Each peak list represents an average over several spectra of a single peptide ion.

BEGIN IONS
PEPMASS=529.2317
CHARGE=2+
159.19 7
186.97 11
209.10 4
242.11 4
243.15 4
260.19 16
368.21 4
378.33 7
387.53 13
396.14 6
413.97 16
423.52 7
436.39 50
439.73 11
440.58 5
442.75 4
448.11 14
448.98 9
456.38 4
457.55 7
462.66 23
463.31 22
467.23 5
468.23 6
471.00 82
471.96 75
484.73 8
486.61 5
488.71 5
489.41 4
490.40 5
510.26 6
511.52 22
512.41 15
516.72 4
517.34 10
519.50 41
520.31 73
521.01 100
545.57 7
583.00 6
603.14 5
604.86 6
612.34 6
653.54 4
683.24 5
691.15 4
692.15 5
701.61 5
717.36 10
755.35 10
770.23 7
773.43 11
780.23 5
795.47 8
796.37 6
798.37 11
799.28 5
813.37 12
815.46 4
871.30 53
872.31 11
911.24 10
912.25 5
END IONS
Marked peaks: 603.14 y5, 871.30 y7, 436.39 y7++, 186.97 b2, 683.24 b6, 798.37 b7, 911.24 b8, 242.11 y2-H2O, 773.43 y7-H3PO4, 471.00 b5-H3PO4, 780.23 b7-H2O, 813.37 b8-H3PO4, 159.19 a2, 260.19 y2 or a3, 520.31 parent-H2O++, 521.01 parent-NH3++, 799.28 b7 isotope, 912.25 b8 isotope
Top candidate: SVTS(ph)NNDIK - low or SVT(ph)SNNDIK - low
The site of the modification is ambiguous.

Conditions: The sample was prepared from Plasmodium falciparum. Frag. method: CID. The fragment scans are low resolution (about ±0.5 m/z).